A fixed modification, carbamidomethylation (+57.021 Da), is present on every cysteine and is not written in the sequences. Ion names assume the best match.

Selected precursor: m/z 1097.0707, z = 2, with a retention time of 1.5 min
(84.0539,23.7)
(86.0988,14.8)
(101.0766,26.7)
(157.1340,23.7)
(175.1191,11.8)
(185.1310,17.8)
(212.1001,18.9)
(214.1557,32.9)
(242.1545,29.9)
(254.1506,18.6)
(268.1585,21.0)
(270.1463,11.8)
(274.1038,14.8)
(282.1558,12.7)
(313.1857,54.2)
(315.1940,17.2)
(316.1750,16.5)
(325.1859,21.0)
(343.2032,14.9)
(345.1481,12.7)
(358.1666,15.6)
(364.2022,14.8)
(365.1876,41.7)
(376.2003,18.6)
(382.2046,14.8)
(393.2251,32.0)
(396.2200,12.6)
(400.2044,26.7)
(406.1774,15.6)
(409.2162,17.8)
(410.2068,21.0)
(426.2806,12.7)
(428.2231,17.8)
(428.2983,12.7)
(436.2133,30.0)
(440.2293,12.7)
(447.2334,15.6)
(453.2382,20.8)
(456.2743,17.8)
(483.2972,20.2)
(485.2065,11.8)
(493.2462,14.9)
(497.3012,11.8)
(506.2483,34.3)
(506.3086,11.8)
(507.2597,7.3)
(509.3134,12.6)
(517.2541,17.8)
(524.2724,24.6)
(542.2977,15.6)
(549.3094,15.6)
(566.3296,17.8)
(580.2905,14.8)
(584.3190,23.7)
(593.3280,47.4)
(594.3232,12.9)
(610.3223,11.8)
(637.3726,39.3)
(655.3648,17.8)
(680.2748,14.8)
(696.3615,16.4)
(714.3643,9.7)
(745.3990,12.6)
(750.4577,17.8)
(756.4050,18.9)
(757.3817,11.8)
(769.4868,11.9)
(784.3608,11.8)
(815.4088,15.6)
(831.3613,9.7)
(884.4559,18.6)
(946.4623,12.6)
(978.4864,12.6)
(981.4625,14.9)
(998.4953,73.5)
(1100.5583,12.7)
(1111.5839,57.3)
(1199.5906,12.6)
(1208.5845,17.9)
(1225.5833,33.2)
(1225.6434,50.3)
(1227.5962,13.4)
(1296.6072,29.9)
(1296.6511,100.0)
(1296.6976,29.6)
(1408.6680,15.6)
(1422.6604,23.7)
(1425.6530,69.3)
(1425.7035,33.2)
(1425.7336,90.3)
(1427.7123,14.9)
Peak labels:
175.1191: y1
393.2251: y3
506.3086: y4
756.4050: y6
884.4559: y7
998.4953: y8
1111.5839: y9
1225.6434: y10
1296.6511: y11
1425.7035: y12
185.1310: b2
313.1857: b3
483.2972: b5
655.3648: b7
376.2003: y3-NH3
981.4625: y8-NH3
1208.5845: y10-NH3
1408.6680: y12-NH3
566.3296: b6-H2O
637.3726: b7-H2O
750.4577: b8-H2O
157.1340: a2
86.0988: imm L/I
Plausible peptides:
1) AIQLGTAIEANINQYSIFAR: 0.50
2) AIQLGTAIEANINQYSLFAR: 0.50

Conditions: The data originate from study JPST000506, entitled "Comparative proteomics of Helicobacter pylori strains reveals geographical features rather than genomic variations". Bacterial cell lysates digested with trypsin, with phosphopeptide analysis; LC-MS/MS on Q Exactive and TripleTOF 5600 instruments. Experimental condition: organism: Helicobacter pylori. The proteins underwent trypsin digestion.